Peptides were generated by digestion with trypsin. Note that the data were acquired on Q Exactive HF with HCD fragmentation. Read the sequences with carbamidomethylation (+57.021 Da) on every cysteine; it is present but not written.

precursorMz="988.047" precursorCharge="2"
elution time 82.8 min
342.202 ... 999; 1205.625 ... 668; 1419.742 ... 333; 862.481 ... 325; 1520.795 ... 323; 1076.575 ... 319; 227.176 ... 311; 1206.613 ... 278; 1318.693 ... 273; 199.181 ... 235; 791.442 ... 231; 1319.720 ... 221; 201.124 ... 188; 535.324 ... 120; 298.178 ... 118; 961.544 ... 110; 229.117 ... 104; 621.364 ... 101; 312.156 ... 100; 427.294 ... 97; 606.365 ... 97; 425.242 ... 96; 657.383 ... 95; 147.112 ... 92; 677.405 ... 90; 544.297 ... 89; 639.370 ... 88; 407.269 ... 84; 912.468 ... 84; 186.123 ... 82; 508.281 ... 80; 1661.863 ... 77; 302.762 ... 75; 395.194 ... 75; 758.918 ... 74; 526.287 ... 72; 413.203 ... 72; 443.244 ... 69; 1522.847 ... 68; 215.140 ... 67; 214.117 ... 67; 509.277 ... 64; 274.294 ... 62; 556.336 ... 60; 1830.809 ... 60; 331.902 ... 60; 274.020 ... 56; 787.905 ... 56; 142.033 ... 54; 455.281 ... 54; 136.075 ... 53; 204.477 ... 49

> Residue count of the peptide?
18 residues long.

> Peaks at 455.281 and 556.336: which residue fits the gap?
The spacing comes out at 101.055. That corresponds to threonine (T), residue mass 101.048.

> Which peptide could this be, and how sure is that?
1. LLDITTIEDVANAAQFIK - 90%

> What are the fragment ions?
{"147.112": "y1", "407.269": "y3", "535.324": "y4", "606.365": "y5", "677.405": "y6", "791.442": "y7", "862.481": "y8", "961.544": "y9", "1076.575": "y10", "1205.625": "y11", "1318.693": "y12", "1419.742": "y13", "1520.795": "y14", "227.176": "b2", "342.202": "b3", "455.281": "b4", "556.336": "b5", "657.383": "b6", "639.370": "b6-H2O", "199.181": "a2", "427.294": "a4", "201.124": "LD-CO internal", "215.140": "IT internal", "229.117": "LD internal"}

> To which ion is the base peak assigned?
For m/z 342.202, the assignment is b3: the first 3 residues (LLD), charge 1+.